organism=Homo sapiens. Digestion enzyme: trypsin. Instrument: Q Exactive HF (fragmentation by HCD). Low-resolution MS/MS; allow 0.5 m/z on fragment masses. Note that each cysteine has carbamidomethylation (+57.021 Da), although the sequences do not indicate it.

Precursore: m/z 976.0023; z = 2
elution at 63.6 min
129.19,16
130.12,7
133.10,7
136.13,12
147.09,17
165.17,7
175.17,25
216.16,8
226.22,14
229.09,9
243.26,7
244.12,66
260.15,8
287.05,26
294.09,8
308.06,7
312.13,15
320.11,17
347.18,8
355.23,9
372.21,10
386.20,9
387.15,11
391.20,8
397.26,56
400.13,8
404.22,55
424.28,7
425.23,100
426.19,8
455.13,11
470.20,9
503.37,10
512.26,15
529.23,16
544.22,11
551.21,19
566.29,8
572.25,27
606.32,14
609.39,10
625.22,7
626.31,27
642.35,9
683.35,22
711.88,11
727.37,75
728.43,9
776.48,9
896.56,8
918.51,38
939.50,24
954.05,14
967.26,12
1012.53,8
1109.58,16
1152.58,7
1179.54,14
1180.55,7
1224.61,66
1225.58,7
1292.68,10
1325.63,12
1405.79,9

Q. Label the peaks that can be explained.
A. 175.17 y1 +R | 626.31 y5 | 727.37 y6 +T | 939.50 y8 +PD | 470.20 y8^2 | 776.48 y13^2 | 918.51 y16^2 +GNL | 287.05 b3 +DGN | 400.13 b4 +L | 642.35 b6 +EL | 1012.53 b9 +LTR | 1109.58 b10 +P | 1224.61 b11 +D | 1325.63 b12 +T | 229.09 y2-NH3 | 609.39 y5-NH3 | 1179.54 y10-NH3 | 1292.68 y11-NH3 | 1405.79 y12-NH3 | 625.22 b6-NH3 | 372.21 a4 | 512.26 y4-NH3 or b5-NH3 | 529.23 b5 or y4 | 711.88 y12^2 or b13^2 | 967.26 prec-H2O^2 | 728.43 y6 isotope | 1180.55 y10-NH3 isotope | 1225.58 b11 isotope

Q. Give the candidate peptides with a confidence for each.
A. DGNLELLTRPDTPPWAR
Conf.: high, 99%

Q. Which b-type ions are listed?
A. b3, b4, b6, b9, b10, b11 and b12.

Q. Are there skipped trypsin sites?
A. Count: 0.

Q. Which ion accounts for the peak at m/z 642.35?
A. m/z 642.35 corresponds to b6, i.e. the first 6 residues (DGNLEL), charge 1+.